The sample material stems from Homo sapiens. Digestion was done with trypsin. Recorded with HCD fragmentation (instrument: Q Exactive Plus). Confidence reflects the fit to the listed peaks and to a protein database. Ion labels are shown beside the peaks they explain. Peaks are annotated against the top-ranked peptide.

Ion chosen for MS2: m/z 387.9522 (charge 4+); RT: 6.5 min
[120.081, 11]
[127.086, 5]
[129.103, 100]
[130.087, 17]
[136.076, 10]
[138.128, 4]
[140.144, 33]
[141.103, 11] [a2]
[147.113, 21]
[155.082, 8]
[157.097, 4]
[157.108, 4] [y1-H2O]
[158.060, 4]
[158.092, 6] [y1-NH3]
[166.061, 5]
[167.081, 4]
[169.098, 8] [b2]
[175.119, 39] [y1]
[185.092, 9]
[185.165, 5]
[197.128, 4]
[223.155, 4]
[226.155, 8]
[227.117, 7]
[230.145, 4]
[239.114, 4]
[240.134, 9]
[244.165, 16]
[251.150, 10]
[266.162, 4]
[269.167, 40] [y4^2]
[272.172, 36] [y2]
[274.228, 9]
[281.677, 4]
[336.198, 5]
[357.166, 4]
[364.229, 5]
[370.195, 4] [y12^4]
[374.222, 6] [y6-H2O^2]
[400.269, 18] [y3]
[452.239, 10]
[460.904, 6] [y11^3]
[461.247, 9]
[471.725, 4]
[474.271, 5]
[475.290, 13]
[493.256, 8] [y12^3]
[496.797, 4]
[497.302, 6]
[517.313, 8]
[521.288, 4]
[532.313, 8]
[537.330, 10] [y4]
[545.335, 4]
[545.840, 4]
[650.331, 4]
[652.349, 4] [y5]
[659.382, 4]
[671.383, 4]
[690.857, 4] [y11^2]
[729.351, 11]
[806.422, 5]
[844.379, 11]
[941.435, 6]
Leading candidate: APDNRETLDHKPR
Confidence: 99%
Competing matches: none found
Mods: none
Calculated monoisotopic mass: 1547.7805 Da
Mass error: -0.5 ppm
Matched intensity: 31%
Bonds covered: 7 of 12
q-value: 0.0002
Source protein: Dolichyl-diphosphooligosaccharide--protein glycosyltransferase subunit STT3B (STT3B, Q8TCJ2)
Observed mass: 1547.780 Da
Order not shown by the fragments: D3-L8